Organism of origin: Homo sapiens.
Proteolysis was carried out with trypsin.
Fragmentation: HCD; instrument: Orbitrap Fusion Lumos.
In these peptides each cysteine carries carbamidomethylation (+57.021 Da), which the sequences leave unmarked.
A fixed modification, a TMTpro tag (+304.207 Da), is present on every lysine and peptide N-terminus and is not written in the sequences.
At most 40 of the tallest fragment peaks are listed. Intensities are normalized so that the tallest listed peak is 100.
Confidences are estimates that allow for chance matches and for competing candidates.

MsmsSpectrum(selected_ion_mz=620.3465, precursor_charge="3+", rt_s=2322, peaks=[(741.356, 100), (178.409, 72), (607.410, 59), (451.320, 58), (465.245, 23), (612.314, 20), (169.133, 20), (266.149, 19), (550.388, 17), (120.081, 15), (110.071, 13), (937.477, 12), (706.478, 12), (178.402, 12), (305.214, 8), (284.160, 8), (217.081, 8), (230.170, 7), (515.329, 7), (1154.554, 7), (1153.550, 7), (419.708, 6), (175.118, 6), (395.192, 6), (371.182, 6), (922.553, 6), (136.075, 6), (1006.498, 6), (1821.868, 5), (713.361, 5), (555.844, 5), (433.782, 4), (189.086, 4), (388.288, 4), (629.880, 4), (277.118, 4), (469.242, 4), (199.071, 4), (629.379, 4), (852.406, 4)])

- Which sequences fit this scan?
  CFEPVSEVGVK
Est. probability: 99%
Could also be: n/a

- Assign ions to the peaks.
  120.08 = immonium F; 189.09 = SE-CO internal; 199.07 = SE-H2O internal; 217.08 = SE internal; 266.15 = PVS-H2O internal; 277.12 = FE internal; 284.16 = PVS internal; 305.21 = whole tag; 451.32 = y(1); 465.25 = b(1); 550.39 = y(2); 607.41 = y(3); 612.31 = b(2); 706.48 = y(4); 713.36 = a(3); 741.36 = b(3); 922.55 = y(6); 937.48 = b(5); 1006.50 = b(6)-H2O; 1153.55 = b(7); 1154.55 = b(7) isotope

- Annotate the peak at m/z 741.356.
  The peak at m/z 741.356 belongs to b(3), i.e. the first 3 residues (CFE), charge 1+.

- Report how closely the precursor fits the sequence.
  The m/z calculates to 620.3458, so the error is +1.1 ppm.

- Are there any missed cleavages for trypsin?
  Missed sites: 0.